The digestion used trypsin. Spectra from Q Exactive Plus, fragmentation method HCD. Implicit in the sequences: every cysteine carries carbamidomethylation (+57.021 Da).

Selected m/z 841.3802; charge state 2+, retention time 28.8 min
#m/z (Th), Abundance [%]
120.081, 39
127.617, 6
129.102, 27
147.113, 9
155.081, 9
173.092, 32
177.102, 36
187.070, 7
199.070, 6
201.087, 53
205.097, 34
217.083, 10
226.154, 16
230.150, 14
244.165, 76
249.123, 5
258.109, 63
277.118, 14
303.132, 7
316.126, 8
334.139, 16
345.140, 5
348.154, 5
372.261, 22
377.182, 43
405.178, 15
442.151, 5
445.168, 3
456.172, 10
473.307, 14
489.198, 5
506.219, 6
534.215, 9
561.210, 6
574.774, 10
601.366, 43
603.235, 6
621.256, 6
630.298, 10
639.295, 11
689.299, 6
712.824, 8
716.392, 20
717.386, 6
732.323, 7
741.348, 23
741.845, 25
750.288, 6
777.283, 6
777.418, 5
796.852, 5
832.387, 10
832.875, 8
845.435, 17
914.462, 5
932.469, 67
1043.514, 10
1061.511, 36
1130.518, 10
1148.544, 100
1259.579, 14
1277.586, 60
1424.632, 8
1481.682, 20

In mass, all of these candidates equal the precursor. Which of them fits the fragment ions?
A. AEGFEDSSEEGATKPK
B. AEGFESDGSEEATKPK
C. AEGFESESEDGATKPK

Answer C: AEGFESESEDGATKPK.

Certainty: 99%
Peak labels:
| m/z | ion |
|---|---|
| 147.113 | y1 |
| 244.165 | y2 |
| 372.261 | y3 |
| 473.307 | y4 |
| 601.366 | y6 |
| 716.392 | y7 |
| 845.435 | y8 |
| 932.469 | y9 |
| 1061.511 | y10 |
| 1148.544 | y11 |
| 574.774 | y11^2 |
| 1277.586 | y12 |
| 639.295 | y12^2 |
| 712.824 | y13^2 |
| 1481.682 | y14 |
| 741.348 | y14^2 |
| 201.087 | b2 |
| 258.109 | b3 |
| 405.178 | b4 |
| 534.215 | b5 |
| 621.256 | b6 |
| 750.288 | b7 |
| 129.102 | y1-H2O |
| 226.154 | y2-H2O |
| 914.462 | y9-H2O |
| 1259.579 | y12-H2O |
| 796.852 | y15-H2O^2 |
| 603.235 | b6-H2O |
| 173.092 | a2 |
| 377.182 | a4 |
| 832.875 | precursor-NH3^2 |
| 177.102 | int(GF-CO) |
| 187.070 | int(EG) |
| 199.070 | int(ES-H2O) |
| 205.097 | int(GF) |
| 217.083 | int(ES) |
| 230.150 | int(TK) |
| 249.123 | int(FE-CO) |
| 277.118 | int(FE) |
| 334.139 | int(EGF) |
| 345.140 | int(DGAT) |
| 120.081 | immonium F |
| 741.845 | y14^2 M+1 |